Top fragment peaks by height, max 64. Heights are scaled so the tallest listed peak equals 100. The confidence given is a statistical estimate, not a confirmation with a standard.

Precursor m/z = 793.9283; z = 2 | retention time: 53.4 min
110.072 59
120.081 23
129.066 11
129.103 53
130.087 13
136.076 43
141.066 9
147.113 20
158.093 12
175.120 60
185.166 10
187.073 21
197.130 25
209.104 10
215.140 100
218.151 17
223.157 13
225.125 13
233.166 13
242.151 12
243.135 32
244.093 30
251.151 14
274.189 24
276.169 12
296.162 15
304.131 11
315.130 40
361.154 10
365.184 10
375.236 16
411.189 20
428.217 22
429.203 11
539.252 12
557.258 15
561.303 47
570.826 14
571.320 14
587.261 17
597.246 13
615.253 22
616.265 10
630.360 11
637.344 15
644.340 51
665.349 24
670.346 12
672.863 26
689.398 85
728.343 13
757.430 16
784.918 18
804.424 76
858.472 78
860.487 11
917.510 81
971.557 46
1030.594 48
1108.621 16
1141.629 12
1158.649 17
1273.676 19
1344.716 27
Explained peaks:
175.120	y1+
276.169	y2+
375.236	y3+
561.303	y5+
689.398	y6+
804.424	y7+
917.510	y8+
1030.594	y9+
1158.649	y10+
1273.676	y11+
637.344	y11++
1344.716	y12+
672.863	y12++
243.135	b2+
429.203	b4+
557.258	b5+
670.346	b6+
158.093	y1-NH3+
1141.629	y10-NH3+
570.826	y10-H2O++
571.320	y10-NH3++
225.125	b2-H2O+
296.162	b3-H2O+
411.189	b4-H2O+
539.252	b5-H2O+
215.140	a2+
784.918	parent-H2O++
187.073	internal-AD
242.151	internal-QL
244.093	internal-DQ
315.130	internal-ADQ
428.217	internal-IADQ
Peptide: EIADQLIDKGEVTR (prob. 0.99)
Modifications: none | Elemental formula: C67H115N19O25 | Error: +6.9 ppm | Share of listed intensity explained: 57% | Backbone bonds with an ion: 11 of 13 | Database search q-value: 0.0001 | Neutral mass: 1585.842 Da | Order not shown by the fragments: E1-I2, G10-E11

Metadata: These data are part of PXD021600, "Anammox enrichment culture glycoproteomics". The study's record names Candidatus Kuenenia stuttgartensis and Candidatus Brocadia sapporoensis. Experimental condition: material: enrichment culture biomass. Enzymatic digestion was performed using trypsin. MS instrument: Q Exactive | fragmentation: HCD.